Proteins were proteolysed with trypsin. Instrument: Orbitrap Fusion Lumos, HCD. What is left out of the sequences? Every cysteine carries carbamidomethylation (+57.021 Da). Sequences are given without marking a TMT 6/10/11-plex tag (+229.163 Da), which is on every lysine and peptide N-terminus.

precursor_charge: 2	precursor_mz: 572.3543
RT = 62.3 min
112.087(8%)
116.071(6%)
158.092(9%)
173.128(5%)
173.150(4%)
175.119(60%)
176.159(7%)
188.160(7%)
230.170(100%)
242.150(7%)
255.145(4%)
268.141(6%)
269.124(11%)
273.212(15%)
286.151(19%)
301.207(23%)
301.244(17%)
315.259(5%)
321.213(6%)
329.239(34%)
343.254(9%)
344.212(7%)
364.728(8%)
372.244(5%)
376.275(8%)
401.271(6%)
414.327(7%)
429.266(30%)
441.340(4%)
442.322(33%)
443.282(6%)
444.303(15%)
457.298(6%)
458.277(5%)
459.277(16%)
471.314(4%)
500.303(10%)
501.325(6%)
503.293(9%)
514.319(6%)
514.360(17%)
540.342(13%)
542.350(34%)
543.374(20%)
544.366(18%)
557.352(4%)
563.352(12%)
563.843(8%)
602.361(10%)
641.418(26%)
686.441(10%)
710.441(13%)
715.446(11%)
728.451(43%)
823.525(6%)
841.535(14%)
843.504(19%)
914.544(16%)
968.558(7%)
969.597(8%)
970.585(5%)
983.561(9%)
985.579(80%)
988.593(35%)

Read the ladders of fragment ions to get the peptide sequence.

Precursor record: m/z 572.3543 | charge 2+ | neutral mass 1142.694 Da.

y fragments, read from the C-terminus, starting with one water and one proton (19.018):
y1 175.119: +156.101 = R
y 503.293: +328.174 = residues not identified by this step
y 602.361: +99.068 = V
y 715.446: +113.085 = L/I
y 843.504: +128.058 = Q
Between the last y ion and the whole peptide (MH+): 300.20 = A with the terminal +229.16

b ladder (N-terminus first), start = proton (1.007):
b1 301.207: +300.200 = A with the terminal +229.16
b2 429.266: +128.059 = Q
b3 542.350: +113.084 = L/I
b4 641.418: +99.068 = V
b5 728.451: +87.033 = S
b6 841.535: +113.084 = L/I
b7 969.597: +128.062 = Q
Spacing between the final b ion and MH+ minus water: 156.09 = R

Record: peptide AQIVSLQR, matched; mass 1142.697 Da, calculated. Telling L from I takes more than these masses.

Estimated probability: 99%
Ions assigned: 230.170 -> intact tag; 175.119 -> y1; 728.451 -> b5; 542.350 -> b3; 429.266 -> b2; 641.418 -> b4; 301.207 -> b1; 843.504 -> y7; 286.151 -> y2-17; 514.360 -> a3; 273.212 -> a1; 841.535 -> b6; 710.441 -> b5-18; 563.352 -> parent-18(2+); 715.446 -> y6; 602.361 -> y5; 503.293 -> y4; 158.092 -> y1-17; 112.087 -> imm. R-17; 969.597 -> b7; 563.843 -> parent-17(2+); 823.525 -> b6-18; 401.271 -> a2; 970.585 -> b7 M+1